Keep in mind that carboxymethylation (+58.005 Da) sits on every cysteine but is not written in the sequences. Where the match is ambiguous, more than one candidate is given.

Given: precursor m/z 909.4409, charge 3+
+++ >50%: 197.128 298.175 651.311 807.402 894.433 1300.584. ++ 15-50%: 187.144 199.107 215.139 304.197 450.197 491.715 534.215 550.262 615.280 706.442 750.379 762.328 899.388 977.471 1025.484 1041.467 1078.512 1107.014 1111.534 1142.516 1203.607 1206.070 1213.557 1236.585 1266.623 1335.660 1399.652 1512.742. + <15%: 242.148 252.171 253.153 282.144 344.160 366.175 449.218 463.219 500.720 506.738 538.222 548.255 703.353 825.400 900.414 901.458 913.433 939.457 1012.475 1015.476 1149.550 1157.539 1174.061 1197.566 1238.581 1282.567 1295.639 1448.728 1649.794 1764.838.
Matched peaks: 449.218 -> y3 +CLR | 550.262 -> y4 +T | 651.311 -> y5 +T | 750.379 -> y6 +V | 807.402 -> y7 +G | 894.433 -> y8 +S | 1041.467 -> y9 +M[Oxidation] | 1142.516 -> y10 +T | 1213.557 -> y11 +A | 1300.584 -> y12 +S | 1399.652 -> y13 +V | 1512.742 -> y14 +L | 1649.794 -> y15 +H | 825.400 -> y15^2 | 1764.838 -> y16 +N[Deamidated] | 939.457 -> y17^2 +L | 1025.484 -> y19^2 +GD | 1107.014 -> y20^2 +Y | 1157.539 -> y21^2 +T | 1206.070 -> y22^2 +P | 215.139 -> b2 +LT | 977.471 -> y9-CH4SO | 1078.512 -> y10-CH4SO | 1149.550 -> y11-CH4SO | 1236.585 -> y12-CH4SO | 1282.567 -> y12-H2O | 1335.660 -> y13-CH4SO | 1174.061 -> y22-CH4SO^2 | 197.128 -> b2-H2O | 298.175 -> b3-H2O | 187.144 -> a2 | 199.107 -> internal TP | 366.175 -> internal LN[Deamidated]H | 463.219 -> internal TPTY | 534.215 -> internal PTYGD
Putative peptide: LTTPTYGDLN[Deamidated]HLVSATM[Oxidation]SGVTTCLR
Match confidence: 0.98
PTMs: deamidation on N10 and oxidation on M17
Monoisotopic mass: 2725.2939 Da
Share of listed intensity explained: 71%
Precursor neutral mass: 2725.301 Da

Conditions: Organisms in this study: Callithrix jacchus and Mus musculus. Experimental condition: health: normal; time: adult; extract: postsynaptic density fraction. Digestion of the proteins employed trypsin. The instrument was Q Exactive HF-X, and the fragmentation method was HCD.